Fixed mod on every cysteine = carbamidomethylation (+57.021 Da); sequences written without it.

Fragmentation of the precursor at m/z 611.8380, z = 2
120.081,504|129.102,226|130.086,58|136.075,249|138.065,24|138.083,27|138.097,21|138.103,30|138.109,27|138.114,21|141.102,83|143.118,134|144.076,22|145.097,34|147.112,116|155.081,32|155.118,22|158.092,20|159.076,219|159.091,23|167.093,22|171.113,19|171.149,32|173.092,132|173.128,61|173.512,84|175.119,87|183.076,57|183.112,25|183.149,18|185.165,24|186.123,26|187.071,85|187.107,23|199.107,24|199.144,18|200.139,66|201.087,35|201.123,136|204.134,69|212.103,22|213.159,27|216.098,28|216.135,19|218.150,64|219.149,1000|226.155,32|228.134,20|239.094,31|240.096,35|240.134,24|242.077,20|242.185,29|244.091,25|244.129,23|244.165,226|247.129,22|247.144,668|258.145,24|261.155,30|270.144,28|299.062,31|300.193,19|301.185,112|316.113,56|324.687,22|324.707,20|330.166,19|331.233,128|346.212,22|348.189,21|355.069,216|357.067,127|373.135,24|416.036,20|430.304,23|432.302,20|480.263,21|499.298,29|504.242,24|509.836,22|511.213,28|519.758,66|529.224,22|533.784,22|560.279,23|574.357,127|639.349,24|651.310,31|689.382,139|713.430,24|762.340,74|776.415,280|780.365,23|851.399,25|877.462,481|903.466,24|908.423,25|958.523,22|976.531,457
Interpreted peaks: 120.081 is imm(F) | 129.102 is y1-18 | 130.086 is y1-17 | 147.112 is y1 | 171.149 is internal VV-28 | 185.165 is internal VL-28 | 187.107 is internal SV | 199.144 is internal VV | 200.139 is y2-18 | 201.123 is y2-17 | 213.159 is internal VL | 218.150 is y2 | 219.149 is a2 | 244.129 is internal GSV | 247.144 is b2 | 300.193 is internal VVT | 331.233 is y3 | 346.212 is b3 | 430.304 is y4 | 574.357 is y6 | 689.382 is y7 | 776.415 is y8 | 877.462 is y9 | 958.523 is y10-18 | 976.531 is y10
ID: FVVTSDGSVLAK
Assignment confidence: near certain
Elemental formula: C55H91N13O18 | Theoretical neutral mass: 1221.6605 Da | Intensity explained: 57% | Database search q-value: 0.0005 | Neutral mass: 1221.661 Da

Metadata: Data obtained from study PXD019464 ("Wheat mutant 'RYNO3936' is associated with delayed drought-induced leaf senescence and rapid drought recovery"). Organism of origin: Triticum aestivum. Experimental condition: material: leaf. The peptides come from proteins digested with trypsin. Mass spectrometer used: Orbitrap Fusion.